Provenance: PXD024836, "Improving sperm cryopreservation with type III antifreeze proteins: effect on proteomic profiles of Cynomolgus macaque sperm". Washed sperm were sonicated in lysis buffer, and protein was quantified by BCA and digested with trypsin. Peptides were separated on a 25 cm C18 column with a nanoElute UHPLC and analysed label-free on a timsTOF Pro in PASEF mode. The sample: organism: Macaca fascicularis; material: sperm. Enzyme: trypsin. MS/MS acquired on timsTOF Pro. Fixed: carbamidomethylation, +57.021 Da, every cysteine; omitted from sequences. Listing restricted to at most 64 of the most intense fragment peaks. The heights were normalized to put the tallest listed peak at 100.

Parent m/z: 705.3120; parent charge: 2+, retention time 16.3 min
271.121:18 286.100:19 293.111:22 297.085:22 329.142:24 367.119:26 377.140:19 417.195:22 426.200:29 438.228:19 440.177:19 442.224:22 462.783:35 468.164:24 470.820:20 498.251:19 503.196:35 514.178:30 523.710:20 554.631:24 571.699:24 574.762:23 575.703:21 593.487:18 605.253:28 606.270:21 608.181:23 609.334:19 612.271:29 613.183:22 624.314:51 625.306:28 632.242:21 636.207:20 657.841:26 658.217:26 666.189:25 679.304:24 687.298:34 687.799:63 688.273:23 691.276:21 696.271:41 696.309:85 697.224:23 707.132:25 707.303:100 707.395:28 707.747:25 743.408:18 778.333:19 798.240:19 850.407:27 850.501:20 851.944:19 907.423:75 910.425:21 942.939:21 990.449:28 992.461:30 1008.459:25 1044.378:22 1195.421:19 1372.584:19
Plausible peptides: {"QDSATGPEWYQK": "good"}
Modifications: none; Monoisotopic mass: 1408.6259 Da; Mass error: -11.7 ppm; Cleavages seen: 5 of 11; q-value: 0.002; Residues the ladder does not order: Q1-A4, P7-E8, Y10-K12
Peak identities: 438.228 (y3), 624.314 (y4), 850.407 (y6), 907.423 (y7), 1008.459 (y8), 503.196 (b5), 417.195 (y6-NH3++), 990.449 (y8-H2O), 574.762 (y10-H2O++), 696.309 (precursor-H2O++)